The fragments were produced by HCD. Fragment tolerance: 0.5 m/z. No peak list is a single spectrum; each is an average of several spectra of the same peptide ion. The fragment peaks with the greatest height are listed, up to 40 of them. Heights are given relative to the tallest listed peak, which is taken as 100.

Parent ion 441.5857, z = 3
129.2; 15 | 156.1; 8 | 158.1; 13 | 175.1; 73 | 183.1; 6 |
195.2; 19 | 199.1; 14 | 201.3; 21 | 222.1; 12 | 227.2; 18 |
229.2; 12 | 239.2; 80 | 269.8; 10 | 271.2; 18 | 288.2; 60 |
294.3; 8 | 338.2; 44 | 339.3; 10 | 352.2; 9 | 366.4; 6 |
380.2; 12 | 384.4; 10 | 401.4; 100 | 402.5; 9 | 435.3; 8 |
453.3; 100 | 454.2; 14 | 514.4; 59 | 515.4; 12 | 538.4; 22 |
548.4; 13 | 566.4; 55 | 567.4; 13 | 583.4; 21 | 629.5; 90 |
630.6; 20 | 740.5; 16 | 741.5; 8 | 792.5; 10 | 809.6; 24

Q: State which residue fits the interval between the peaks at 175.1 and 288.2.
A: Between the peaks lies a gap of 113.1, matching leucine or isoleucine (L/I), for which the residue mass is 113.1.

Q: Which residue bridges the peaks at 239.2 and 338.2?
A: The residue matching the gap of 99.0 is valine (V), residue mass 99.1.

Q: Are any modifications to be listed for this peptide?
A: Negative.

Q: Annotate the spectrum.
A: 175.1 -> y1; 288.2 -> y2; 401.4 -> y3; 201.3 -> y3++; 514.4 -> y4; 629.5 -> y5; 239.2 -> b2; 338.2 -> b3; 453.3 -> b4; 227.2 -> b4++; 566.4 -> b5; 809.6 -> b7; 158.1 -> y1-NH3; 271.2 -> y2-NH3; 384.4 -> y3-NH3; 740.5 -> y6-NH3; 435.3 -> b4-H2O; 548.4 -> b5-H2O; 402.5 -> y3 isotope; 454.2 -> b4 isotope; 515.4 -> y4 isotope; 567.4 -> b5 isotope; 630.6 -> y5 isotope; 741.5 -> y6-NH3 isotope

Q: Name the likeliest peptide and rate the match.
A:
1. THVDLQDLLLR	99%